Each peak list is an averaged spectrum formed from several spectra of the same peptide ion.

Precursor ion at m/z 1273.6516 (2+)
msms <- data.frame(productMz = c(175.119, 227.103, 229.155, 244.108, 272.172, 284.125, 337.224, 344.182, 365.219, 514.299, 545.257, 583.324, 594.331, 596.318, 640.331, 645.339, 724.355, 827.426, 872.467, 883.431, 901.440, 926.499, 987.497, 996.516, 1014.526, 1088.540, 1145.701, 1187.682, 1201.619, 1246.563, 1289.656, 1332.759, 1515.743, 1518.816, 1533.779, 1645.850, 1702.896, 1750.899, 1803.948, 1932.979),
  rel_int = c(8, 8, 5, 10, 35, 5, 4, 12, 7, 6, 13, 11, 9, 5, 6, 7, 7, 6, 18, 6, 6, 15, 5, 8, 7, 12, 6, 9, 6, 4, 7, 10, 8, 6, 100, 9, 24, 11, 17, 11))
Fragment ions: [(175.119, "y1"), (227.103, "int EP"), (244.108, "b2"), (272.172, "y2"), (344.182, "int LET"), (514.299, "y4"), (596.318, "b6-H2O"), (645.339, "y5"), (872.467, "y7"), (883.431, "b9-H2O"), (901.440, "b9"), (987.497, "y8"), (996.516, "b10-H2O"), (1014.526, "b10"), (1088.540, "y9"), (1201.619, "y10"), (1515.743, "y13-NH3"), (1645.850, "y14"), (1702.896, "y15"), (1803.948, "y16"), (1932.979, "y17")]
Potential peptides:
1. GWLGSLETGLPFSITDNLMLEPR: confident
Formula: C115H180N28O35S
Theoretical neutral mass: 2545.2887 Da
Share of listed intensity explained: 48%
Bond coverage: 14 of 22

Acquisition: Species of origin: Escherichia coli. Ion dissociation was performed by HCD.